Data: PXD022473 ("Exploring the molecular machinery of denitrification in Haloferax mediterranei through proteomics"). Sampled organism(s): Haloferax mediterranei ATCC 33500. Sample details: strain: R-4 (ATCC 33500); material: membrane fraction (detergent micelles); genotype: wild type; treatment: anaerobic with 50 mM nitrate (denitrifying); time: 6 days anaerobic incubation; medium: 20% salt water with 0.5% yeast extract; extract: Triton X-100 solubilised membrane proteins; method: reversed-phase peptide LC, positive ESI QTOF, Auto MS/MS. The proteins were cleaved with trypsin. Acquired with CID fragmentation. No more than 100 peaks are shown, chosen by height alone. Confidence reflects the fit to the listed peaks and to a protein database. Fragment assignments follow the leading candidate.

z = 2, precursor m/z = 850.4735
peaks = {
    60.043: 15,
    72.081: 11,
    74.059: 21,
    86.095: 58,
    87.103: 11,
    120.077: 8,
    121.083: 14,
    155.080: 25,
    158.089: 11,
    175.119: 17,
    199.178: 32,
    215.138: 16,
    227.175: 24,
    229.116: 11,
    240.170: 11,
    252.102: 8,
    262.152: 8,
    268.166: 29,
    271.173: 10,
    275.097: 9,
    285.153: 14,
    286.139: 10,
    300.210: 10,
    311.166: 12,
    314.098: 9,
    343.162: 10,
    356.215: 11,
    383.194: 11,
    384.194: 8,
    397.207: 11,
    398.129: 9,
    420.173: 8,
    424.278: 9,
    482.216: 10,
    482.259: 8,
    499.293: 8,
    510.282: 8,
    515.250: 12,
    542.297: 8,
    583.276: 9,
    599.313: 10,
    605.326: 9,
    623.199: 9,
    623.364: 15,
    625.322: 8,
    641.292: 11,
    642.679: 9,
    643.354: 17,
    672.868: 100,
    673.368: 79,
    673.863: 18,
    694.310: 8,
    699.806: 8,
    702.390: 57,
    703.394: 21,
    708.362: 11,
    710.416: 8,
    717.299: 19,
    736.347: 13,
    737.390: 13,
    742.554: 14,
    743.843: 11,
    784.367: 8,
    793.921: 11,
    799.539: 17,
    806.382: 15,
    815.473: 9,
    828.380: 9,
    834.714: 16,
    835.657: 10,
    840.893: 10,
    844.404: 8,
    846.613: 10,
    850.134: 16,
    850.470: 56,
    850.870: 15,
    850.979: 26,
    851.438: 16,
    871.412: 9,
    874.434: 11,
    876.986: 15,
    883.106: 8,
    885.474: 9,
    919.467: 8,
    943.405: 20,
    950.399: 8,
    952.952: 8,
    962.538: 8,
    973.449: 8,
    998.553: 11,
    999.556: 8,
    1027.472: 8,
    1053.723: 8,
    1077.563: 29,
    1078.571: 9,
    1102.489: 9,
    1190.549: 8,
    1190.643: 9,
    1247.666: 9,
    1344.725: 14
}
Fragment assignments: 175.12: y1 | 262.15: y2 | 605.33: y5 | 702.39: y6 | 815.47: y7 | 962.54: y8 | 1077.56: y9 | 1190.64: y10 | 1247.67: y11 | 1344.73: y12 | 672.87: y12(2+) | 737.39: y13(2+) | 793.92: y14(2+) | 227.18: b2 | 356.22: b3 | 510.28: b5 | 623.36: b6 | 885.47: b8 | 998.55: b9 | 158.09: y1-17 | 199.18: a2 | 850.47: p(2+) | 268.17: int(PGI) | 286.14: int(GIN(+0.98)) | 383.19: int(PGIN(+0.98)) | 397.21: int(LEPG) | 72.08: immonium V | 86.10: immonium L/I | 673.37: y12(2+) M+1 | 703.39: y6 M+1 | 850.98: p(2+) M+1 | 999.56: b9 M+1 | 1078.57: y9 M+1
Possible peptides:
- LLEPGIN(+0.98)FIPPFVSR: 99%
PTMs: deamidation on N7
Chemical formula: C82H126N18O21
Calculated mass: 1698.9345 Da
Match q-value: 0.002
Protein match: Phosphoesterase (hflC, I3R2N0)
Species: Haloferax mediterranei